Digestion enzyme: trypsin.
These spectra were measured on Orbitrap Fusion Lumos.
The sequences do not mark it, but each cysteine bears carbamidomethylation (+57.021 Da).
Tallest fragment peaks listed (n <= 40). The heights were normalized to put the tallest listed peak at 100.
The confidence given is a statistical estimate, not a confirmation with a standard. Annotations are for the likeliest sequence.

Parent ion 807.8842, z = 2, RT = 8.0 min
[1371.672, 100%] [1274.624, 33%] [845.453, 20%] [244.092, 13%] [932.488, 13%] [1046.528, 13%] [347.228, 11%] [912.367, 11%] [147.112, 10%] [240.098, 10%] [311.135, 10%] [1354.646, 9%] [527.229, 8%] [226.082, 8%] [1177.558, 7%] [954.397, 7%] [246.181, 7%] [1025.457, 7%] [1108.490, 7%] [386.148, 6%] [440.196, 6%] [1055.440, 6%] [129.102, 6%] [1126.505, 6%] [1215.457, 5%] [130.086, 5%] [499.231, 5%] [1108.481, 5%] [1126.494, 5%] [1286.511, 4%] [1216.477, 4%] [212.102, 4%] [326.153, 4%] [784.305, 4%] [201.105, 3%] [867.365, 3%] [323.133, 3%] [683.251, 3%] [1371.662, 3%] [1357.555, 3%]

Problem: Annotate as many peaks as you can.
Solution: 147.112: y1 +K, 246.181: y2 +V, 347.228: y3 +T, 845.453: y7, 932.488: y8 +S, 1046.528: y9 +N, 1177.558: y10 +M, 1274.624: y11 +P, 1371.672: y12 +P, 244.092: b2 +EN, 867.365: b8, 129.102: y1-H2O, 130.086: y1-NH3, 1354.646: y12-NH3, 226.082: b2-H2O, 323.133: b3-H2O, 212.102: int. NP, 326.153: int. PPM, 386.148: int. PCQ, 440.196: int. NPPM, 499.231: int. PCQI, 527.229: int. PPMNS

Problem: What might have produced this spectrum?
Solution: ENPPMNSPCQITVK
Est. probability: 0.99

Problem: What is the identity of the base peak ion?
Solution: m/z 1371.672 = y12; the last 12 residues (PPMNSPCQITVK), charge 1+.

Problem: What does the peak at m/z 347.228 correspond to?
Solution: The ion observed at m/z 347.228 is y3. It represents the last 3 residues (TVK), charge 1+.